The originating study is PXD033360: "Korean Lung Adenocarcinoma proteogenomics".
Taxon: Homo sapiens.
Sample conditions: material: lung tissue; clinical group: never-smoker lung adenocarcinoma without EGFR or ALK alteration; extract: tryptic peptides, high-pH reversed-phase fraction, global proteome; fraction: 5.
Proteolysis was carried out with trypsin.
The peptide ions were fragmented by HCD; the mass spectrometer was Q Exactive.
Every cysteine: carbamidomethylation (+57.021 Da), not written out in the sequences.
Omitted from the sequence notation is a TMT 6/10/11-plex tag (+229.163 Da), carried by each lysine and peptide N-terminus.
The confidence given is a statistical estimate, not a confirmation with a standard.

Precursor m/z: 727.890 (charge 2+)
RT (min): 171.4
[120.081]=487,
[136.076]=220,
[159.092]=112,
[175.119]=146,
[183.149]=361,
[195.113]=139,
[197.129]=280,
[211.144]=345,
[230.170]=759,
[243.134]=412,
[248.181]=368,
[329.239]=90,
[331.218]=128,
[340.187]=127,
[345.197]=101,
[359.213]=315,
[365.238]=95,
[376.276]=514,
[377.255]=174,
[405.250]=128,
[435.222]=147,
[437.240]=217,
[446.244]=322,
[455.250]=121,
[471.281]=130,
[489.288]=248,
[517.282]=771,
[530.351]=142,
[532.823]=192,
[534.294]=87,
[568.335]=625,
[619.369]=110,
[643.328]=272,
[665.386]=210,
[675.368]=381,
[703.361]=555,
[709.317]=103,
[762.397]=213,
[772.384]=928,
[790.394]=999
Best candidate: ESAWSPPPIEI
Posterior probability: 99%
Elemental formula: C65[13C]4H104N13[15N]O20
Calculated mass: 1453.7656 Da
Intensity explained: 71%
Bond coverage: 7 of 10
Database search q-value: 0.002
Source protein: Protein ELYS (AHCTF1, Q8WYP5)
Protein positions: 2208-2218
Labelled peaks: 159.09 = immonium W; 183.15 = internal PI-CO; 195.11 = internal PP; 211.14 = internal PI; 230.17 = intact tag; 243.13 = y2-H2O; 331.22 = a1; 340.19 = internal PIE; 359.21 = b1; 405.25 = internal PPPI; 437.24 = internal PPIE; 446.24 = b2; 471.28 = y4; 489.29 = a3; 517.28 = b3; 534.29 = internal PPPIE; 568.34 = y5; 665.39 = y6; 675.37 = a4; 703.36 = b4; 762.40 = a5; 772.38 = b5-H2O; 790.39 = b5